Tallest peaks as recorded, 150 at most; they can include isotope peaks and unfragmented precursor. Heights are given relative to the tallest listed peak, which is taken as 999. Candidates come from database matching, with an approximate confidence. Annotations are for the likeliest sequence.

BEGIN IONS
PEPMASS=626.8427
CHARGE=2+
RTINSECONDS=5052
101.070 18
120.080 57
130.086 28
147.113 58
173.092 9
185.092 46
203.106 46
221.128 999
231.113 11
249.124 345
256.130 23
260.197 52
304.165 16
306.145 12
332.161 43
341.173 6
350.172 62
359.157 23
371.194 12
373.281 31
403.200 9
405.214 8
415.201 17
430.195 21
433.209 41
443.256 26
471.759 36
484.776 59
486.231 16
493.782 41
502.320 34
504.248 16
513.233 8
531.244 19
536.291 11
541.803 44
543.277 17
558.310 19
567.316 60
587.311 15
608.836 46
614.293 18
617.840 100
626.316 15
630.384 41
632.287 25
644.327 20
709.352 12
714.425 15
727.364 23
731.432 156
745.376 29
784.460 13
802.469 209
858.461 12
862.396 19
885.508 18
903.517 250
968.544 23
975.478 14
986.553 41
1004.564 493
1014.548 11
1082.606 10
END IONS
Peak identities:
m/z 147.11: y1 +K
m/z 260.20: y2 +I
m/z 373.28: y3 +I
m/z 502.32: y4 +E
m/z 630.38: y5 +Q
m/z 731.43: y6 +T
m/z 802.47: y7 +A
m/z 903.52: y8 +T
m/z 1004.56: y9 +T
m/z 249.12: b2 +TF
m/z 350.17: b3 +T
m/z 130.09: y1-NH3
m/z 784.46: y7-H2O
m/z 885.51: y8-H2O
m/z 443.26: y8-H2O(2+)
m/z 986.55: y9-H2O
m/z 493.78: y9-H2O(2+)
m/z 567.32: y10-H2O(2+)
m/z 231.11: b2-H2O
m/z 332.16: b3-H2O
m/z 433.21: b4-H2O
m/z 504.25: b5-H2O
m/z 862.40: b8-H2O
m/z 975.48: b9-H2O
m/z 221.13: a2
m/z 617.84: p-H2O(2+)
m/z 173.09: internal-TA
m/z 359.16: internal-TQE
m/z 371.19: internal-QEI
m/z 430.20: internal-ATQE
m/z 101.07: Q immonium
m/z 120.08: F immonium
Possible peptides:
1. TFTTATQEIIK (0.99)
Molecular formula: C56H93N13O19; Calculated monoisotopic mass: 1251.6711 Da; Mass error: -0.2 ppm; Share of listed intensity explained: 83%; Cleavages seen: 9 of 10; Protein's organism: Heligmosomoides polygyrus; Neutral mass: 1251.671 Da; Stretches of unproven order: T1-F2

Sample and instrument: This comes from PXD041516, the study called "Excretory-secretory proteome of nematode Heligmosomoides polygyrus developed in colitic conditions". Sample: Heligmosomoides polygyrus bakeri. Sample conditions: material: excretory-secretory products; time: L4 stage (6 days post infection). enzyme=trypsin. Measurements were performed with LTQ Orbitrap Elite as the instrument.